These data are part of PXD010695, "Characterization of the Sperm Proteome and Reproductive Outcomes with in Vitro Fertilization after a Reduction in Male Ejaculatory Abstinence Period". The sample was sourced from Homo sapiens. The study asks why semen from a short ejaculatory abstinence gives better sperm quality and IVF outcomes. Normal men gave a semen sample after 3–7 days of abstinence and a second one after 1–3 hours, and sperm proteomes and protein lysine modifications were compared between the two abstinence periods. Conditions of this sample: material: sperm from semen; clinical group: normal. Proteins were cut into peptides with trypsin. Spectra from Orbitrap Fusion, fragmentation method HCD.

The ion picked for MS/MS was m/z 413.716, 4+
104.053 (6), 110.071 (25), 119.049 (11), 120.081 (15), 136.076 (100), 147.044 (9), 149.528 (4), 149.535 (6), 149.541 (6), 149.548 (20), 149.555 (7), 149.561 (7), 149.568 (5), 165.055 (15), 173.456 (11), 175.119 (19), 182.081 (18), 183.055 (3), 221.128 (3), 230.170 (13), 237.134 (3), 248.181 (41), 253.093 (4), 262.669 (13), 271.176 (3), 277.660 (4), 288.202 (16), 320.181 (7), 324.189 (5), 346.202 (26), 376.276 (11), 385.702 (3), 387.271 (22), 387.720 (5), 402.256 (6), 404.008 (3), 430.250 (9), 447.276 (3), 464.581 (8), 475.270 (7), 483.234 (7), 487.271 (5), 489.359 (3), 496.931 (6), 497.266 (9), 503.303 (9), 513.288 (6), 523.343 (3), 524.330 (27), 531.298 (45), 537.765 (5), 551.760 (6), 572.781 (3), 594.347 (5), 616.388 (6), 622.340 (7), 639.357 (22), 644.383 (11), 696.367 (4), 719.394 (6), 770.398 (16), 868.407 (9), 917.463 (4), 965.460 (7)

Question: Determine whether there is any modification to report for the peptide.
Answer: Yes, this peptide carries a TMT 6/10/11-plex tag on the N-terminus.

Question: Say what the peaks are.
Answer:
* 175.119 = y1 +R
* 288.202 = y2 +L
* 387.271 = y3 +V
* 524.330 = y4 +H
* 262.669 = y4 2+
* 639.357 = y5 +D
* 320.181 = y5 2+
* 770.398 = y6 +M
* 385.702 = y6 2+
* 917.463 = y7 +F
* 271.176 = y2-NH3
* 572.781 = y10-H2O 2+
* 237.134 = int. HV
* 253.093 = int. DH
* 104.053 = imm M
* 110.071 = imm H
* 120.081 = imm F
* 136.076 = imm Y
* 230.170 = whole tag

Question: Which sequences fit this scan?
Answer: [TMT6plex]-YPGSTFMDHVLR [99%]